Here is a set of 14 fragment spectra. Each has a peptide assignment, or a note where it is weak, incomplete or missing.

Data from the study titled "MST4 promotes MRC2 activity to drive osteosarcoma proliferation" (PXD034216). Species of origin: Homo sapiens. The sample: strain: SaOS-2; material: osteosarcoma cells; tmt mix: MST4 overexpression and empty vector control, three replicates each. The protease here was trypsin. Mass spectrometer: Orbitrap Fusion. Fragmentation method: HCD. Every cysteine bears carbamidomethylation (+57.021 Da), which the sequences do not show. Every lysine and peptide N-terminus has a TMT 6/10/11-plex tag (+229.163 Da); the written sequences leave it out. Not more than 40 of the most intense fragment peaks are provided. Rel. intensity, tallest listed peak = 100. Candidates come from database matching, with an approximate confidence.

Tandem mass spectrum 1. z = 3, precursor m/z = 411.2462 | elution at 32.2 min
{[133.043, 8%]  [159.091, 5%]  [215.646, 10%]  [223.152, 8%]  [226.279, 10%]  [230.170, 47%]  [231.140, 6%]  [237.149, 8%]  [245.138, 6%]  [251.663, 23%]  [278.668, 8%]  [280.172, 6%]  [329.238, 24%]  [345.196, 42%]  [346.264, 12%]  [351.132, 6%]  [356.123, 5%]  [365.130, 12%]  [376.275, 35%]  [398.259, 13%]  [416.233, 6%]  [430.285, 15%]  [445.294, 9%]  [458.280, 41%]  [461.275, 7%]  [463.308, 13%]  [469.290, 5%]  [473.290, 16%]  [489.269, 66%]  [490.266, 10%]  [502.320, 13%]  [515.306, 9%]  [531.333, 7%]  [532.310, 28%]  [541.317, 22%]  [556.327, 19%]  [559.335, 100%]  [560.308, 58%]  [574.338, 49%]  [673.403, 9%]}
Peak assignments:
mz,ion
133.043,imm C(cam)
223.152,y2++
230.170,whole tag
251.663,y3++
280.172,y4++
329.238,b1+
376.275,y1+
445.294,y2+
461.275,a2+
489.269,b2+
502.320,y3+
532.310,a3+
559.335,y4+
560.308,b3+
673.403,b4+
Best hit: VCALGGS[Dehydrated]K (strong)
Precursor mass error: +0.6 ppm
Bond coverage: 7 of 7
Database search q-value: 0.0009
Precursor neutral mass: 1230.717 Da

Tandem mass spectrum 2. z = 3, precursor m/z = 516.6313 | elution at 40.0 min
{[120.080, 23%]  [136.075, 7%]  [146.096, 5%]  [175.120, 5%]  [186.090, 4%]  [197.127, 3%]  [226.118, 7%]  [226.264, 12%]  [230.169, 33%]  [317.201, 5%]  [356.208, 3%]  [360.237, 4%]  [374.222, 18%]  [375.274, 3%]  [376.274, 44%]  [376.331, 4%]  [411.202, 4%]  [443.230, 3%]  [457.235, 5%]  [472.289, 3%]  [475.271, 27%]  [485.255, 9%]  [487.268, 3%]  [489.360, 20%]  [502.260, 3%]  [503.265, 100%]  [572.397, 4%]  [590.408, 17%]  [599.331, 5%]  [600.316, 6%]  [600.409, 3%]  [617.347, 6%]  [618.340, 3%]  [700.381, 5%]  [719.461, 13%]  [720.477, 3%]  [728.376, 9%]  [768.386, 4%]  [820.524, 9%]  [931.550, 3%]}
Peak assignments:
mz,ion
120.080,imm F
197.127,internal T[Dehydrated]L
226.118,internal PQ
230.169,whole tag
317.201,b1+
356.208,b2-H2O+
360.237,y4++
374.222,b2+
376.274,y1+
475.271,a3+
485.255,b3-H2O+
489.360,y2+
503.265,b3+
572.397,y3+
600.316,b4+
700.381,a5+
719.461,y4+
728.376,b5+
820.524,y5+
931.550,y6-NH3+
Best hit: SGEPQTFT[Dehydrated]LK (weak) / SGEPQT[Dehydrated]FTLK (very weak)
The fragments leave the site open.
Precursor neutral mass: 1546.872 Da

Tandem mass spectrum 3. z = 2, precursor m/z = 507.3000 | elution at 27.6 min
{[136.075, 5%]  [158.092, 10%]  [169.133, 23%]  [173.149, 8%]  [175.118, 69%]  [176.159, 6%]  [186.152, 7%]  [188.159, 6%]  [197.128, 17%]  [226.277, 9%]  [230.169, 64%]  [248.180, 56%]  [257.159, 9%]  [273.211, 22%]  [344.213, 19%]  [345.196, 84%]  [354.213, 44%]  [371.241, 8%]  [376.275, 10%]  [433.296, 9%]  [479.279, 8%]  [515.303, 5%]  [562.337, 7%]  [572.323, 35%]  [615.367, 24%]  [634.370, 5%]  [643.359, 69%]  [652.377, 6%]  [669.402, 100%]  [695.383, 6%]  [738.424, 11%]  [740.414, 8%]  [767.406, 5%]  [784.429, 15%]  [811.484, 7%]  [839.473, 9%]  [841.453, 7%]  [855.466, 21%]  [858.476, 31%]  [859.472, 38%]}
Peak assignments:
mz,ion
158.092,y1-NH3+
169.133,internal PV-CO
175.118,y1+
197.128,internal PV
230.169,whole tag
257.159,y2-NH3+
345.196,b1+
354.213,y3-NH3+
371.241,y3+
515.303,b3+
572.323,b4+
615.367,a5+
643.359,b5+
652.377,y7-NH3+
669.402,y7+
740.414,b6+
811.484,a7+
839.473,b7+
Best hit: N[Deamidated]GLGAPVR (very strong)
Precursor mass error: -1.4 ppm
Bond coverage: 6 of 7
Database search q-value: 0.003
Precursor neutral mass: 1012.585 Da

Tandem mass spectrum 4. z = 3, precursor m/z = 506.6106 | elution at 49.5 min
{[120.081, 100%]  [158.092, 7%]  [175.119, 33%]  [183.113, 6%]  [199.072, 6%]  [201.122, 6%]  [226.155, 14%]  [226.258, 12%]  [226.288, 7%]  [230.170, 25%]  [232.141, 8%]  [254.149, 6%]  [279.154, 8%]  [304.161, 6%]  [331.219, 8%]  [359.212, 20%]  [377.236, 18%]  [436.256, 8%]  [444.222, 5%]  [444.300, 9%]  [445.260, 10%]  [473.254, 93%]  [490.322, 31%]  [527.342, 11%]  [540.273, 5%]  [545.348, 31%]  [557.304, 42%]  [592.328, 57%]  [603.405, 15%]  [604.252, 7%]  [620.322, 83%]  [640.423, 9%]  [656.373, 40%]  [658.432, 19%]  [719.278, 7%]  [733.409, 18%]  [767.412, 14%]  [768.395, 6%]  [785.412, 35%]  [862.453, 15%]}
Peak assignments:
mz,ion
120.081,imm F
158.092,y1-NH3+
175.119,y1+
230.170,whole tag
254.149,internal GT[Dehydrated]L
279.154,y5++
304.161,y2+
331.219,a1+
359.212,b1+
445.260,a2+
473.254,b2+
540.273,y5-NH3+
557.304,y5+
592.328,a3+
620.322,b3+
656.373,y6+
733.409,b4+
767.412,y7-H2O+
768.395,y7-NH3+
785.412,y7+
862.453,b5+
Best hit: ENFLEVGT[Dehydrated]LER (strong)
Precursor mass error: +0.7 ppm
Bond coverage: 8 of 10
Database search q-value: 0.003
Precursor neutral mass: 1516.810 Da

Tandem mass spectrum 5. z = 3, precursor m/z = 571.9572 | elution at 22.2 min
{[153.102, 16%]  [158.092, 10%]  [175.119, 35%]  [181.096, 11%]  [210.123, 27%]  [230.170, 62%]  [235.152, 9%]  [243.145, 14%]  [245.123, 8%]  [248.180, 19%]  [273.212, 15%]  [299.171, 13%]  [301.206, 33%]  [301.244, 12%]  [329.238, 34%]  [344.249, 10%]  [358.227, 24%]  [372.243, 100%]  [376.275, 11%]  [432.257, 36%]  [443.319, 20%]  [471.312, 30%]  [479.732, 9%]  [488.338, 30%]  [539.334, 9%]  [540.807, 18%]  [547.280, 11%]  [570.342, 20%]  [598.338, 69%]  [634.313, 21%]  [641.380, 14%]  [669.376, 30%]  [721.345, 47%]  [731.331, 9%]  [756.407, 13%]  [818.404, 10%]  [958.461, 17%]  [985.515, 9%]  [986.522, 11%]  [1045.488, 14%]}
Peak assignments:
mz,ion
153.102,internal T[Dehydrated]P-CO
158.092,y1-NH3+
175.119,y1+
181.096,internal T[Dehydrated]P
230.170,whole tag
245.123,y2-NH3+
273.212,a1+
301.206,b1+
344.249,a2+
372.243,b2+
432.257,y4+
479.732,y10++
547.280,y5+
570.342,a4+
598.338,b4+
634.313,y6+
641.380,a5+
669.376,b5+
721.345,y7+
756.407,b6+
818.404,y8+
958.461,y10+
1045.488,y11+
Best hit: AAPEASGT[Dehydrated]PSSDAVSR (strong)
Precursor mass error: -2.0 ppm
Bond coverage: 11 of 15
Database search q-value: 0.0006
Precursor neutral mass: 1712.850 Da

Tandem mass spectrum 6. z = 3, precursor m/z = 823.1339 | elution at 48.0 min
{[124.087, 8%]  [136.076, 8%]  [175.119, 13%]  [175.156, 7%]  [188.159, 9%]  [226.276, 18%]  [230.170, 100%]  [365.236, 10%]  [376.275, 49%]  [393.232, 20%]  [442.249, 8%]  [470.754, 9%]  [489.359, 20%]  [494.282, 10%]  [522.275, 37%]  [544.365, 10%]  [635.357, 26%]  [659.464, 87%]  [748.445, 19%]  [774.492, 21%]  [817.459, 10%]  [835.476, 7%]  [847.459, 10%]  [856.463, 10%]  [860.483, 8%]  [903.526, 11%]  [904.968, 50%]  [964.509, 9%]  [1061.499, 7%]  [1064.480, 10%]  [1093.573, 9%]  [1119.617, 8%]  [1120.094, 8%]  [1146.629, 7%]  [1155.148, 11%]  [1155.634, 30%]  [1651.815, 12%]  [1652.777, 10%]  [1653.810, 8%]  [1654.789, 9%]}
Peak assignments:
mz,ion
136.076,imm Y
230.170,whole tag
365.236,a1+
376.275,y1+
393.232,b1+
489.359,y2+
494.282,a2+
522.275,b2+
635.357,b3+
659.464,y4+
748.445,b4+
774.492,y5+
817.459,precursor-NH3+++
835.476,b5+
847.459,b10++
860.483,y11++
903.526,y6+
904.968,b11++
964.509,b6+
1093.573,b7+
Best hit: YELLSEENKEN[Deamidated]GIIK (very strong)
Precursor mass error: -1.1 ppm
Bond coverage: 12 of 14
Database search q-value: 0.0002
Precursor neutral mass: 2466.380 Da

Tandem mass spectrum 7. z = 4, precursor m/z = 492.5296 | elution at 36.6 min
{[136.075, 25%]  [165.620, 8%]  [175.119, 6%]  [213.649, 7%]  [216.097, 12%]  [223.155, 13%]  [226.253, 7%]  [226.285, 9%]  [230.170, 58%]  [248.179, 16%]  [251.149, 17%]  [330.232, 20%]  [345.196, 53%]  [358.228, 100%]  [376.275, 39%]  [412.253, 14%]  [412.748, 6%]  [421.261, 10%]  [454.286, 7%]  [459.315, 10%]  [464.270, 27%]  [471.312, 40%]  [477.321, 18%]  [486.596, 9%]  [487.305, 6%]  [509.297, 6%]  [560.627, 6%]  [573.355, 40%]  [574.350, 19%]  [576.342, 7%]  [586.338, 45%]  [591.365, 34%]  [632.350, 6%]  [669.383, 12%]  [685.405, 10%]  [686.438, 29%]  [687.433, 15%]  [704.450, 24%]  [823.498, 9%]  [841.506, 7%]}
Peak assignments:
mz,ion
216.097,internal NT
223.155,internal LH-CO
230.170,whole tag
251.149,internal LH
330.232,a1+
358.228,b1+
376.275,y1+
412.253,y5-H2O++
412.748,y5-NH3++
421.261,y5++
454.286,b2-NH3+
459.315,y2-H2O+
471.312,b2+
477.321,y2+
573.355,y3-H2O+
576.342,y8++
586.338,b3+
591.365,y3+
632.350,y9-NH3++
686.438,y4-H2O+
704.450,y4+
823.498,y5-H2O+
841.506,y5+
Best hit: QLDTET[Dehydrated]NLHLNTK (weak) / QLDT[Dehydrated]ETNLHLNTK (very weak) / QLDTETNLHLNT[Dehydrated]K (very weak)
The fragments leave the site open.
Precursor neutral mass: 1966.089 Da

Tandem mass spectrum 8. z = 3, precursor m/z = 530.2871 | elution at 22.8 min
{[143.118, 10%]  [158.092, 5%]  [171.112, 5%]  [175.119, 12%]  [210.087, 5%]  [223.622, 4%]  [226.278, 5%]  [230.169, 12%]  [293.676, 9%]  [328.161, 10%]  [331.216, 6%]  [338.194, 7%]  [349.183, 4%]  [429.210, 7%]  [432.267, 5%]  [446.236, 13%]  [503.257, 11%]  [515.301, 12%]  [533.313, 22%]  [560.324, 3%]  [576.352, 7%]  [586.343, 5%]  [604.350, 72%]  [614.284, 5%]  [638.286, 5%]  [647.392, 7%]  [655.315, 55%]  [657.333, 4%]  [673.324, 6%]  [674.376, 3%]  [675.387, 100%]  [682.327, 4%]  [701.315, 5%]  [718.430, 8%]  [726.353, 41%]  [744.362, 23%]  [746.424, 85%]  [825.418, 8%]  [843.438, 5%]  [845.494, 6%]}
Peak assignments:
mz,ion
143.118,internal AV-CO
158.092,y1-NH3+
171.112,internal AV
175.119,y1+
223.622,y4++
230.169,whole tag
328.161,y7-H2O++
331.216,b1+
349.183,y3+
429.210,y4-NH3+
432.267,b2+
446.236,y4+
503.257,y5+
515.301,b3-H2O+
533.313,b3+
576.352,a4+
586.343,b4-H2O+
604.350,b4+
647.392,a5+
655.315,y7-H2O+
673.324,y7+
675.387,b5+
718.430,a6+
726.353,y8-H2O+
744.362,y8+
746.424,b6+
825.418,y9-H2O+
843.438,y9+
845.494,b7+
Best hit: TTTAAAVAST[Dehydrated]GPSSR (weak) / TTTAAAVAS[Dehydrated]TGPSSR (weak)
The fragments leave the site open.
Precursor neutral mass: 1587.839 Da

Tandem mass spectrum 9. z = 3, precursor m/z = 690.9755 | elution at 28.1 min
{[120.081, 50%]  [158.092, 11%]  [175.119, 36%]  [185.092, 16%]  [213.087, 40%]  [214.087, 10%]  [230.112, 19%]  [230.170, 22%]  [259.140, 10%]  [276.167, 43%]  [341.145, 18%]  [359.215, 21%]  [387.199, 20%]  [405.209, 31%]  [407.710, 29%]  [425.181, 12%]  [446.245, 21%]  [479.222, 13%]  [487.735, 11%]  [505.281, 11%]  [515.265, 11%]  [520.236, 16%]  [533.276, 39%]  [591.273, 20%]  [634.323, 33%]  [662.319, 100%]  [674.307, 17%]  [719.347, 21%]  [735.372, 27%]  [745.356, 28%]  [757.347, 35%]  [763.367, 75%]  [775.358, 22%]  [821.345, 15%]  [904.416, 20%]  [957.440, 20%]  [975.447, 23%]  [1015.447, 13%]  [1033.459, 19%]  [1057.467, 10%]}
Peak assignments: nothing assigned
Best hit: unidentified
Precursor neutral mass: 2069.905 Da

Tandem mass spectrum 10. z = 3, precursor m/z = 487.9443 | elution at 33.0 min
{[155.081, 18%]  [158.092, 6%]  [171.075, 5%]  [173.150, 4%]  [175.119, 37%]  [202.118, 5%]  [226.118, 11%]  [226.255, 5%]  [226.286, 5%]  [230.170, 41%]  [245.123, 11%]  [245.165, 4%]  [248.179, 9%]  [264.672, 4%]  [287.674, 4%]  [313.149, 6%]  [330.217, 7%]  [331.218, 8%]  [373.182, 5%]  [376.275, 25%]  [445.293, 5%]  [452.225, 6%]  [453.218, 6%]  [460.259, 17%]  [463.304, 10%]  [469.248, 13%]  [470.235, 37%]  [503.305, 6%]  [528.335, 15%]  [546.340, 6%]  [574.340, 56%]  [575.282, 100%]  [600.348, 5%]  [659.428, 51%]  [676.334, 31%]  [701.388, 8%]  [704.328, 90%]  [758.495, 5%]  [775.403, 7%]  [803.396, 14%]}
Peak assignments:
mz,ion
171.075,internal T[Dehydrated]S
230.170,whole tag
264.672,y3-H2O++
330.217,y4++
331.218,b1+
376.275,y1+
445.293,y2-H2O+
460.259,b2+
463.304,y2+
528.335,y3-H2O+
546.340,y3+
575.282,b3+
659.428,y4+
676.334,a4+
704.328,b4+
758.495,y5+
775.403,a5+
803.396,b5+
Best hit: TEDEVLT[Dehydrated]SK (moderate) / TEDEVLTS[Dehydrated]K (very weak)
The fragments leave the site open.
Precursor neutral mass: 1460.811 Da

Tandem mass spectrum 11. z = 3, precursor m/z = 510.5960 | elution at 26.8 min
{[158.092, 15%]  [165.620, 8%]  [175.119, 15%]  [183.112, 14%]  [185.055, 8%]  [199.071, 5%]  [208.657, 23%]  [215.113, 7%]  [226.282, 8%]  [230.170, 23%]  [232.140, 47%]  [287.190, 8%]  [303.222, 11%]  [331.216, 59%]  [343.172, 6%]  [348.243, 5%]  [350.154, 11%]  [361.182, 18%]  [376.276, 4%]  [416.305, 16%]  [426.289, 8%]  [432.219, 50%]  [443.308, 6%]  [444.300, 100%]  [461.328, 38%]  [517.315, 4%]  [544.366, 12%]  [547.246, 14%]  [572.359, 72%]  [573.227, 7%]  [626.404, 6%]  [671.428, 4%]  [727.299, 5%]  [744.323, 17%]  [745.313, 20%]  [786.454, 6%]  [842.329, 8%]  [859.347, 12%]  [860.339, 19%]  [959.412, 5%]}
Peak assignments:
mz,ion
158.092,y1-NH3+
175.119,y1+
199.071,internal T[Dehydrated]D
215.113,y2-NH3+
230.170,whole tag
232.140,y2+
303.222,a1+
331.216,b1+
343.172,y3-H2O+
361.182,y3+
416.305,a2+
426.289,b2-H2O+
432.219,y4+
444.300,b2+
544.366,a3+
547.246,y5+
572.359,b3+
671.428,b4+
727.299,y7-NH3+
744.323,y7+
786.454,b5+
842.329,y8-NH3+
859.347,y8+
Best hit: TIQVDNT[Dehydrated]DAEGR (strong)
Precursor mass error: -1.5 ppm
Bond coverage: 10 of 11
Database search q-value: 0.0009
Precursor neutral mass: 1528.766 Da

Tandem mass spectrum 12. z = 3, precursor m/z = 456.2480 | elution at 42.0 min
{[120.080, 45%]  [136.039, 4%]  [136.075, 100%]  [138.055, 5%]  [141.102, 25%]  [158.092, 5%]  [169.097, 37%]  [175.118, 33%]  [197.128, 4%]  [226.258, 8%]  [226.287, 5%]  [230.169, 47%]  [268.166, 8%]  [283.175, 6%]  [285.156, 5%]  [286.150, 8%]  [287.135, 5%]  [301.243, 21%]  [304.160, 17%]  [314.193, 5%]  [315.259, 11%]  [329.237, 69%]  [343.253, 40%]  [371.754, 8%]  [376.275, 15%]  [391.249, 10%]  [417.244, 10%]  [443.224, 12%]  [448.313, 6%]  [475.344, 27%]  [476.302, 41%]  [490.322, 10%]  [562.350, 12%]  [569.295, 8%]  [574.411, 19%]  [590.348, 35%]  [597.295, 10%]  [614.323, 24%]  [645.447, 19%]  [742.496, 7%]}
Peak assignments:
mz,ion
120.080,imm F
136.075,imm Y
158.092,y1-NH3+
175.118,y1+
197.128,internal T[Dehydrated]L
230.169,whole tag
286.150,y2-H2O+
287.135,y2-NH3+
301.243,a1+
304.160,y2+
329.237,b1+
417.244,y3+
448.313,a2+
476.302,b2+
562.350,a3+
590.348,b3+
597.295,y5-NH3+
614.323,y5+
Best hit: VFNYNT[Dehydrated]LER (strong)
Precursor mass error: -1.6 ppm
Bond coverage: 7 of 8
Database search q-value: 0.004
Precursor neutral mass: 1365.722 Da

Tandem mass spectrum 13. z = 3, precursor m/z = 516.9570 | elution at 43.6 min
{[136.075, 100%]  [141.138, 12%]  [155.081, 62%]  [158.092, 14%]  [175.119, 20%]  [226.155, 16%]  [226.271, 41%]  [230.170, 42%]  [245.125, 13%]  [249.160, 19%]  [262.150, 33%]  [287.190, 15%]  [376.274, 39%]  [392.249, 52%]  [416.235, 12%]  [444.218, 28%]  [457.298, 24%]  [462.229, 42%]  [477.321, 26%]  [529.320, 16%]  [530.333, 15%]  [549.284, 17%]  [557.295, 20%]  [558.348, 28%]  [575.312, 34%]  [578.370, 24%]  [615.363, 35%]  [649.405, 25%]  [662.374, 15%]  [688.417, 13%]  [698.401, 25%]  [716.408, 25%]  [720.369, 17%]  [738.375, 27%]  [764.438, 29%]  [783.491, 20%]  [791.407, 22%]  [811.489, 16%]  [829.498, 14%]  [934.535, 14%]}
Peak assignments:
mz,ion
136.075,imm Y
158.092,y1-NH3+
175.119,y1+
230.170,whole tag
245.125,y2-NH3+
262.150,y2+
287.190,b1+
444.218,y4+
457.298,b3+
557.295,y5+
558.348,b4+
615.363,b5+
688.417,a6+
698.401,b6-H2O+
716.408,b6+
720.369,y6+
811.489,b7-H2O+
829.498,b7+
Best hit: GLGTGTLYIAE[Dehydrated]SR (very weak) / GLGTGT[Dehydrated]LYIAESR (very weak)
The fragments leave the site open.
Precursor neutral mass: 1547.849 Da

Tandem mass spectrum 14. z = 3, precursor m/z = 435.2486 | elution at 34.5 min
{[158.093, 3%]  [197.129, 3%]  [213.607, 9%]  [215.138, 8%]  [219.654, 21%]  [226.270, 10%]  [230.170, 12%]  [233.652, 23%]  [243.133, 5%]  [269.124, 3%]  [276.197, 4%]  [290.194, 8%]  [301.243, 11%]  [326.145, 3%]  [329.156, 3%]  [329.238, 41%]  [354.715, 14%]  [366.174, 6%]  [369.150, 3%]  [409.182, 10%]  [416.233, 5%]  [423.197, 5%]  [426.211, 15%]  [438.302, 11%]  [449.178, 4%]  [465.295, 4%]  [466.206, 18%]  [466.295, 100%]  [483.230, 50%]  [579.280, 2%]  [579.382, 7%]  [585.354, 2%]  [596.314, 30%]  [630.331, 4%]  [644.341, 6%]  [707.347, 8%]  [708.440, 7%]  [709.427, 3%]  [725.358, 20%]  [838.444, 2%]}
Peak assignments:
mz,ion
158.093,y1-NH3+
213.607,y4++
215.138,internal IE-CO
230.170,whole tag
233.652,b2++
243.133,internal IE
290.194,b3++
301.243,a1+
329.156,y3+
329.238,b1+
354.715,b4++
409.182,y4-NH3+
426.211,y4+
438.302,a2+
466.206,y5-NH3+
466.295,b2+
483.230,y5+
579.280,y6-NH3+
579.382,b3+
596.314,y6+
707.347,y7-H2O+
725.358,y7+
838.444,y8+
Best hit: VHIEIGPD[Dehydrated]GR (strong)
Precursor mass error: -0.6 ppm
Bond coverage: 7 of 9
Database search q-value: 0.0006
Precursor neutral mass: 1302.724 Da